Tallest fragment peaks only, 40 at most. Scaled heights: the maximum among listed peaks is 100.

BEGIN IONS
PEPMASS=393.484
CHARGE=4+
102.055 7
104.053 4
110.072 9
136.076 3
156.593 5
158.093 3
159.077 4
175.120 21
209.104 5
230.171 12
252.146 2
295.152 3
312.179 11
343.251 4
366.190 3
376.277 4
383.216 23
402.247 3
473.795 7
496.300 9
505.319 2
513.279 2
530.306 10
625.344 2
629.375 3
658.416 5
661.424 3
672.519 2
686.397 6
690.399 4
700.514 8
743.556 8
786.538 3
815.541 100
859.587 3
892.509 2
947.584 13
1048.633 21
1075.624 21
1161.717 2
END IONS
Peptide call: (tmt)-LK(tmt)DMELAHR [0.99]
Theoretical neutral mass: 1569.9067 Da; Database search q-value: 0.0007; Protein: Rho guanine nucleotide exchange factor 11 (ARHGEF11, O15085); Species: Homo sapiens; Measured neutral mass: 1569.907 Da
Identified fragments:
102.055  imm(E)
104.053  imm(M)
110.072  imm(H)
156.593  y2^2+
158.093  y1-NH3
175.120  y1
209.104  internal AH
230.171  whole tag
295.152  y2-NH3
312.179  y2
343.251  b1
366.190  y3-NH3
383.216  y3
473.795  b4^2+
496.300  y4
625.344  y5
672.519  a2
690.399  b8-NH3^2+
700.514  b2
815.541  b3
1075.624  b5

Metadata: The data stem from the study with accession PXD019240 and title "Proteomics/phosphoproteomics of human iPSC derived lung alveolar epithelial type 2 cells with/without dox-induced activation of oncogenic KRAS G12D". The sample derives from Homo sapiens. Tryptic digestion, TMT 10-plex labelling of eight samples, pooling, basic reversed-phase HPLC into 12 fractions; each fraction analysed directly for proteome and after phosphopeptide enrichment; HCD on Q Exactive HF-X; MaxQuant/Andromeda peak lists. Protease: trypsin. The instrument used was Q Exactive HF-X. Fragment peaks have been charge-reduced to 1+ wherever their charge could be determined.